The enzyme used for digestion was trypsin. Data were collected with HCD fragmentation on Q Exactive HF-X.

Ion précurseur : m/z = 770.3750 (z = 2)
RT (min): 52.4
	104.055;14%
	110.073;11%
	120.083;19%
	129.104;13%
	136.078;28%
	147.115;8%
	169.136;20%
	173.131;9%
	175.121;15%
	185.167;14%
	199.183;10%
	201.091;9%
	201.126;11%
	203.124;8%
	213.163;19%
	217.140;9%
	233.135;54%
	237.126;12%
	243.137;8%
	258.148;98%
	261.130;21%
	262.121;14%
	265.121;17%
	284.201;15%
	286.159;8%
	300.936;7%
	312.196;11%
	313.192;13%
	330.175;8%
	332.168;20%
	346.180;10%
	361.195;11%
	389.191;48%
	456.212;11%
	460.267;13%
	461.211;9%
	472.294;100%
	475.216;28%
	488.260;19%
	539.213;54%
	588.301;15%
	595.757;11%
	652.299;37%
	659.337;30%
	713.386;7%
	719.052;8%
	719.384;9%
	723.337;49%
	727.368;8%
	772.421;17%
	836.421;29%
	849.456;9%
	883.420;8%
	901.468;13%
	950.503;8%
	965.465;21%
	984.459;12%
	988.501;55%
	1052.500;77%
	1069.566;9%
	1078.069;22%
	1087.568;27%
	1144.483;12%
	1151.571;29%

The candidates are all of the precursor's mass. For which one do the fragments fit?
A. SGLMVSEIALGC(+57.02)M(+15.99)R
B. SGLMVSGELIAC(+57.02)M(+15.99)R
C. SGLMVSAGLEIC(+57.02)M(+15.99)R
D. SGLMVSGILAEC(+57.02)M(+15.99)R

(A)
Ion matches (b and y): 11 for A, 7 for B, 7 for C and 7 for D.

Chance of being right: 90%
Peak assignments: {"104.055": "immonium M", "175.121": "y1", "258.148": "b3", "361.195": "a4", "389.191": "b4", "460.267": "a5", "475.216": "y4-CH4SO", "488.260": "b5", "539.213": "y4", "588.301": "y5-CH4SO", "652.299": "y5", "659.337": "y6-CH4SO", "723.337": "y6", "772.421": "y7-CH4SO", "836.421": "y7", "901.468": "y8-CH4SO", "965.465": "y8", "988.501": "y9-CH4SO", "1052.500": "y9", "1087.568": "y10-CH4SO", "1151.571": "y10"}